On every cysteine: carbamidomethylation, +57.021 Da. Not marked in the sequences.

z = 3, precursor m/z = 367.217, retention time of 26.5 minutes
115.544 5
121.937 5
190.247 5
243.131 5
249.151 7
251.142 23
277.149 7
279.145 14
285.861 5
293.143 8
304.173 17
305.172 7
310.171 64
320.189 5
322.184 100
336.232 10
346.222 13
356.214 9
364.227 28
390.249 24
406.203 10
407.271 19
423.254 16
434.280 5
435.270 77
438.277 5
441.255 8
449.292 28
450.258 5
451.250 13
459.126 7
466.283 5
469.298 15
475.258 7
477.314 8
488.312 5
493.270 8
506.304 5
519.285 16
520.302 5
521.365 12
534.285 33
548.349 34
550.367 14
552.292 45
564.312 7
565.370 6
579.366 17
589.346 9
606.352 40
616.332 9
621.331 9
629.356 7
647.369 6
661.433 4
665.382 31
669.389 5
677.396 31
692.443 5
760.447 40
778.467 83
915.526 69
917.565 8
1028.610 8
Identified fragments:
y2: 310.171
y3: 423.254
y4: 552.292
y5: 665.382
y6: 778.467
y7: 915.526
y8: 1028.610
b3: 322.184
b4: 435.270
b5: 548.349
b6: 677.396
y2-17: 293.143
y4-18: 534.285
y5-18: 647.369
y6-18: 760.447
y8-17^2+: 506.304
b3-18: 304.173
a4: 407.271
internal IE: 243.131
internal IIE: 356.214
internal IIEL: 469.298
internal LHII: 477.314
internal HIIE: 493.270
Candidate: ALHIIELYK (99%)
PTMs: none
Monoisotopic mass: 1098.6437 Da
Share of listed intensity explained: 63%
Backbone bonds with an ion: 7 of 8
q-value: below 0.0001
Species: Periconia digitata
Residues whose order the peaks leave open: Y8-K9

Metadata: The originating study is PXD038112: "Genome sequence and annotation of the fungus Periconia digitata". Organism(s): Periconia digitata. Digest: trypsin. Instrument used: timsTOF Pro.